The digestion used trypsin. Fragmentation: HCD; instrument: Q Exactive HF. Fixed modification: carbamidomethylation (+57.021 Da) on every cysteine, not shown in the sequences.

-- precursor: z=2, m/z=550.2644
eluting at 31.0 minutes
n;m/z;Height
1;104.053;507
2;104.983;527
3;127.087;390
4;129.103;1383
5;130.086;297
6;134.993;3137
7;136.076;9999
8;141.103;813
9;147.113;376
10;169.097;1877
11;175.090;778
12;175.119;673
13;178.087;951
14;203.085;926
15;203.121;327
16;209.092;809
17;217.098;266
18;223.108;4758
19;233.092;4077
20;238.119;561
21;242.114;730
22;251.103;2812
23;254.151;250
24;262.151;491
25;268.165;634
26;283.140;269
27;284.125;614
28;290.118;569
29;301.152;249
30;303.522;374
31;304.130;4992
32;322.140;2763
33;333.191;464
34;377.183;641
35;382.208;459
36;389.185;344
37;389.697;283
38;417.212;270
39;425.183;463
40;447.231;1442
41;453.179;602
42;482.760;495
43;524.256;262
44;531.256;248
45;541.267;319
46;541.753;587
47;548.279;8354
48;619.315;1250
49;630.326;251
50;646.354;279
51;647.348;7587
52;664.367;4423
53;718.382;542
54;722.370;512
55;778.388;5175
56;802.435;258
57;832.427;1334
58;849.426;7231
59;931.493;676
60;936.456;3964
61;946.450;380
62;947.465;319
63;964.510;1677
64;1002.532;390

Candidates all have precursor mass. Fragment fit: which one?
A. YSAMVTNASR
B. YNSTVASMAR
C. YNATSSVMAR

Answer: A
Compare the matched b and y ions: 13 for A, 2 for B and 2 for C.

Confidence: confident, 99%
Peak identities: 136.076 -> immonium Y; 548.279 -> y5+; 647.348 -> y6+; 849.426 -> y8+; 778.388 -> y7+; 304.130 -> b3-H2O+; 223.108 -> a2+; 233.092 -> b2-H2O+; 936.456 -> y9+; 251.103 -> b2+; 322.140 -> b3+; 447.231 -> y4+; 203.085 -> internal AM; 175.090 -> internal AM-CO; 175.119 -> y1+; 453.179 -> b4+; 541.753 -> parent-NH3++; 290.118 -> internal SAM; 104.053 -> immonium M; 262.151 -> y2+; 333.191 -> y3+; 425.183 -> a4+; 389.185 -> internal SAMV; 389.697 -> y7++; 630.326 -> y6-NH3+; 531.256 -> y5-NH3+